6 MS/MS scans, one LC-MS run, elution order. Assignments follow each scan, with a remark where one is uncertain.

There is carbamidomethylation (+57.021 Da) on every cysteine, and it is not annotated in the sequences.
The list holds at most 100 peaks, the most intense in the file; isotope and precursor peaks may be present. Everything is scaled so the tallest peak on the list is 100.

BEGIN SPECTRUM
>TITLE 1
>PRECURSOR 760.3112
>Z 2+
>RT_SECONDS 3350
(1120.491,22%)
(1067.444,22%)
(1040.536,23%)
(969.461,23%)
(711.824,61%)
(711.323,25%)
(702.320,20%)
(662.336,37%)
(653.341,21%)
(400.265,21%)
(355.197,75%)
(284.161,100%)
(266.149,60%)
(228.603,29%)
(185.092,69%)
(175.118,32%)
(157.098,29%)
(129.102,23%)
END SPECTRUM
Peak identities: y1+ (175.118); y3+ (400.265); b2+ (185.092); b3+ (284.161); b4+ (355.197); y10-H3PO4+ (1067.444); b3-H2O+ (266.149); a2+ (157.098); p-H3PO4++ (711.323)
Interpretation: SPVASS[+79.9663]SADAS[+79.9663]PKR (unlikely); alternatively SPVASSS[+79.9663]ADAS[+79.9663]PKR (unlikely); alternatively SPVAS[+79.9663]SSADAS[+79.9663]PKR (unlikely); alternatively SPVASS[+79.9663]S[+79.9663]ADASPKR (unlikely)
Taxon: Caenorhabditis elegans | Observed mass: 1518.608 Da

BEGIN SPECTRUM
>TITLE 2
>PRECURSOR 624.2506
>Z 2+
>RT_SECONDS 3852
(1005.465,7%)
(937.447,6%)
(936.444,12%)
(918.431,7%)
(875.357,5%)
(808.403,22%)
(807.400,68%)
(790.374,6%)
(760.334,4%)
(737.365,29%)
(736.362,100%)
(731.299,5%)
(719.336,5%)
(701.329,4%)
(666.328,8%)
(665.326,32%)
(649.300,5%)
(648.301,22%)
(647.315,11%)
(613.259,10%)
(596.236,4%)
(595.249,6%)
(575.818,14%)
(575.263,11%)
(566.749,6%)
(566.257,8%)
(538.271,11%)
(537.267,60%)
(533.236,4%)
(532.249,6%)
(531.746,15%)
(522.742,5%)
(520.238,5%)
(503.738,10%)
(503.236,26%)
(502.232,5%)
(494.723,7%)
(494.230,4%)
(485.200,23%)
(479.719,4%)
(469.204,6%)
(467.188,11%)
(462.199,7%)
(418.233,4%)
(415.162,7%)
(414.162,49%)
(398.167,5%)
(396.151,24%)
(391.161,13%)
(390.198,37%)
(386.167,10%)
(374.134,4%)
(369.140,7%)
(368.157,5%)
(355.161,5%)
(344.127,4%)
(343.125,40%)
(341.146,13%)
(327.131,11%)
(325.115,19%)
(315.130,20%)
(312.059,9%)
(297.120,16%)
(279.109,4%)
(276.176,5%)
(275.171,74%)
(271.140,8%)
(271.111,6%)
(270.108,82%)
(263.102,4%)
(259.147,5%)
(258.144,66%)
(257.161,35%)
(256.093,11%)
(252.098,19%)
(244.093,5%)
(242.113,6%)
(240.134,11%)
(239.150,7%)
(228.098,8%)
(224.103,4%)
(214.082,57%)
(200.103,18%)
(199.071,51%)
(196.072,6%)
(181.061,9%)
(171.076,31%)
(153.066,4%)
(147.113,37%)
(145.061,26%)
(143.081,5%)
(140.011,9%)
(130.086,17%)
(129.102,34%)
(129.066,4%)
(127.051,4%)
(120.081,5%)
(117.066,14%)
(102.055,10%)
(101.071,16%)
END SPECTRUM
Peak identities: y1+ (147.113); y2+ (275.171); y3+ (390.198); y4+ (537.267); y5+ (665.326); y6+ (736.362); y7+ (807.400); y8+ (936.444); b2+ (145.061); b3+ (312.059); y1-H2O+ (129.102); y1-NH3+ (130.086); y2-H2O+ (257.161); y2-NH3+ (258.144); y4-NH3+ (520.238); y5-H2O+ (647.315); y5-NH3+ (648.301); y6-NH3+ (719.336); y7-NH3+ (790.374); y8-H2O+ (918.431); y9-H3PO4+ (1005.465); y9-H3PO4++ (503.236); y10-H3PO4++ (531.746); b2-H2O+ (127.051); b3-H3PO4+ (214.082); b4-H3PO4+ (343.125); b5-H3PO4+ (414.162); b6-H3PO4+ (485.200); b7-H3PO4+ (613.259); b8-H3PO4+ (760.334); b9-H3PO4+ (875.357); a2+ (117.066); p-H3PO4++ (575.263); internal AA (143.081); internal AQ (200.103); internal DQ (244.093); internal FD (263.102); internal AAQ (271.140); internal QFD (391.161); internal AQFD (462.199); immonium Q (101.071); immonium E (102.055); immonium F (120.081); y2-NH3+ iso1 (259.147); y2+ iso1 (276.176); b4-H3PO4+ iso1 (344.127); b5-H3PO4+ iso1 (415.162); y9-H3PO4++ iso1 (503.738); y10-H3PO4++ iso1 (532.249); y4+ iso1 (538.271); y5-NH3+ iso1 (649.300); y5+ iso1 (666.328); y6+ iso1 (737.365); y7+ iso1 (808.403); y8+ iso1 (937.447)
Interpretation: SGS[+79.9663]EAAQFDQK (confident)
Error: -0.1 ppm | Observed mass: 1246.487 Da

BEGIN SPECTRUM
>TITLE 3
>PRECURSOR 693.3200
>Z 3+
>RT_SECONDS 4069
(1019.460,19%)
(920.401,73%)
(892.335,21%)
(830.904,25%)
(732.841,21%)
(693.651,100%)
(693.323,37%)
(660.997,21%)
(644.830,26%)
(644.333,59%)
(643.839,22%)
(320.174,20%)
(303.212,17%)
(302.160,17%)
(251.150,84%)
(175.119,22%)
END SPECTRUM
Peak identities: y1+ (175.119); y2+ (303.212); y7+ (920.401); y8+ (1019.460); y12++ (732.841); y14++ (830.904); b2+ (251.150); b3-H3PO4+ (320.174); b6-H3PO4++ (302.160); p+++ (693.323)
Interpretation: HLS[+79.9663]PVSEKTVDDEEEKR (confident)
Error: +0.8 ppm | Taxon: Caenorhabditis elegans | Observed mass: 2076.938 Da

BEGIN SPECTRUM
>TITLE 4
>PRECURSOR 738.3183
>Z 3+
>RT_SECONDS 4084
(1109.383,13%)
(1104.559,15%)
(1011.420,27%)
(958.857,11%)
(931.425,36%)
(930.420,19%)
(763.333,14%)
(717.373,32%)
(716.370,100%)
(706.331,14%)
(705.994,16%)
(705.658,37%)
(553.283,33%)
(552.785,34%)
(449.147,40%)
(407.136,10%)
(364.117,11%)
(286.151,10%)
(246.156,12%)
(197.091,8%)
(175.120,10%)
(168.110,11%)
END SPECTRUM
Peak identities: y1+ (175.120); y7+ (716.370); y11+ (1104.559); y11++ (552.785); b2+ (286.151); b8+ (1109.383); b8-H3PO4+ (1011.420); p-H3PO4+++ (705.658); y11++ iso1 (553.283); p-H3PO4+++ iso1 (705.994); p-H3PO4+++ iso2 (706.331); y7+ iso1 (717.373)
Interpretation: RES[+79.9663]NESYYPGPHPTAANSR (unlikely); alternatively RESNES[+79.9663]YYPGPHPTAANSR (unlikely)
Observed mass: 2211.933 Da

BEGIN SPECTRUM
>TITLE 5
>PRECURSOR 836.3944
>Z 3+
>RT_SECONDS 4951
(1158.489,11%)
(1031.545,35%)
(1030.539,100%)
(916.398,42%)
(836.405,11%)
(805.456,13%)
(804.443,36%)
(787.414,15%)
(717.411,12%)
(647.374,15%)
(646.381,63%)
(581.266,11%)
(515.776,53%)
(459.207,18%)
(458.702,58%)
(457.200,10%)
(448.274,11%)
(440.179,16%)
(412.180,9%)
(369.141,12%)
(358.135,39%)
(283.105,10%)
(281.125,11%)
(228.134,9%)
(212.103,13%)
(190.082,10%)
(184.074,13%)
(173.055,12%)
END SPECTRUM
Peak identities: y4+ (448.274); y6+ (646.381); y7+ (717.411); y8+ (804.443); y10+ (1030.539); y10++ (515.776); b2+ (173.055); b4+ (358.135); b5+ (457.200); y8-NH3+ (787.414); b3-H2O+ (283.105); b5-NH3+ (440.179); b7-H2O+ (581.266); internal PN (212.103); internal VQ (228.134); y10+ iso1 (1031.545)
Interpretation: DGQGVAASVQSVS[+79.9663]PNPESAPTTTVK (likely); alternatively DGQGVAASVQS[+79.9663]VSPNPESAPTTTVK (unlikely); alternatively DGQGVAAS[+79.9663]VQSVSPNPESAPTTTVK (unlikely)
Taxon: Caenorhabditis elegans | Observed mass: 2506.161 Da

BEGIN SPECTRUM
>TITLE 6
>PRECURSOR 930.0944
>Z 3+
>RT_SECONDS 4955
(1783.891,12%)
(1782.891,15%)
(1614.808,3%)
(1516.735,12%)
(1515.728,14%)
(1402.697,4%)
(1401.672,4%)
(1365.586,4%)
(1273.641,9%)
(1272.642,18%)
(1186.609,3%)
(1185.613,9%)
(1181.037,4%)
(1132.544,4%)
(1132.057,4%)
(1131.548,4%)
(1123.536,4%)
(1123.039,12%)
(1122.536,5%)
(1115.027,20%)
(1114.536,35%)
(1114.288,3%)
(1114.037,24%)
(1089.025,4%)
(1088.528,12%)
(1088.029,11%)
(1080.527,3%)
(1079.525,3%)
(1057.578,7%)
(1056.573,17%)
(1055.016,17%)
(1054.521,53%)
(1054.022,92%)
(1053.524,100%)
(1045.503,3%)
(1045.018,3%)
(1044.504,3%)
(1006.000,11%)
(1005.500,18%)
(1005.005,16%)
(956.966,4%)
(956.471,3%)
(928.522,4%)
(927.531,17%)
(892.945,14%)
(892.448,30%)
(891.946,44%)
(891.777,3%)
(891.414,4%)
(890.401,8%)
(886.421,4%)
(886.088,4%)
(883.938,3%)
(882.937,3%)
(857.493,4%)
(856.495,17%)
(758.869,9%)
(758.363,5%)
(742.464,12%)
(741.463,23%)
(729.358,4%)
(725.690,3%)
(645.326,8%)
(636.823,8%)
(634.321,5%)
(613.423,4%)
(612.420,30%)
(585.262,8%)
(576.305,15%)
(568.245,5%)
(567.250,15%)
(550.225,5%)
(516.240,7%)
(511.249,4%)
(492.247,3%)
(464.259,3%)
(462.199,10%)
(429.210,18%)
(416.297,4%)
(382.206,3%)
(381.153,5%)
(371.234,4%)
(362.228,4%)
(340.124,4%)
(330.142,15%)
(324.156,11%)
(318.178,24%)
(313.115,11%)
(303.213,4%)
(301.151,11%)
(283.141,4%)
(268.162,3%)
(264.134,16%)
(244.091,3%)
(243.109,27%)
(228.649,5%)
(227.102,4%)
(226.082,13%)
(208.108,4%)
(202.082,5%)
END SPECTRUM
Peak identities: y2+ (303.213); y3+ (416.297); y5+ (612.420); y6+ (741.463); y6++ (371.234); y7+ (856.495); y8+ (927.531); y9+ (1056.573); y10+ (1185.613); y11+ (1272.642); y11++ (636.823); y12+ (1401.672); y13+ (1515.728); y13++ (758.363); y14+ (1614.808); y16+ (1782.891); y16++ (891.946); y17++ (956.471); y18++ (1005.005); y19++ (1053.524); b3+ (301.151); b4+ (429.210); b5+ (516.240); y6-H2O++ (362.228); y16-H2O++ (882.937); y19-H2O++ (1044.504); y20-H3PO4++ (1088.029); y21-H3PO4++ (1131.548); b3-H2O+ (283.141); b6-H3PO4+ (585.262); internal SN (202.082); internal NE-H2O (226.082); internal PE (227.102); internal NQ (243.109); internal NE (244.091); internal PPE (324.156); internal SNQ (330.142); internal PAVN (382.206); internal PPEPA (492.247); internal PAVNE (511.249); y5+ iso1 (613.423); y6+ iso1 (742.464); y7+ iso1 (857.493); y16++ iso1 (892.448); y16++ iso2 (892.945); y17++ iso1 (956.966); y18++ iso1 (1005.500); y18++ iso2 (1006.000); y19++ iso1 (1054.022); y19++ iso2 (1054.521); y19++ iso3 (1055.016); y9+ iso1 (1057.578); y20-H3PO4++ iso1 (1088.528); y20-H3PO4++ iso2 (1089.025); y21-H3PO4++ iso1 (1132.057); y10+ iso1 (1186.609); y11+ iso1 (1273.641); y13+ iso1 (1516.735); y16+ iso1 (1783.891)
Interpretation: VSNQSS[+79.9663]PPEPAVNESEEADEPVLKR (confident)
Error: +0.5 ppm | Taxon: Caenorhabditis elegans | Observed mass: 2787.261 Da

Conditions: organism=Caenorhabditis elegans. Sample details: material: whole animals, neuronal proteins labelled by TurboID; genotype: pan-neuronal pkc-1(A160E) gain of function; pan-neuronal TurboID; time: young adult; extract: streptavidin-enriched proteins, phosphopeptides. The sample was digested using trypsin. Fragmentation by HCD; spectra measured on Q Exactive HF.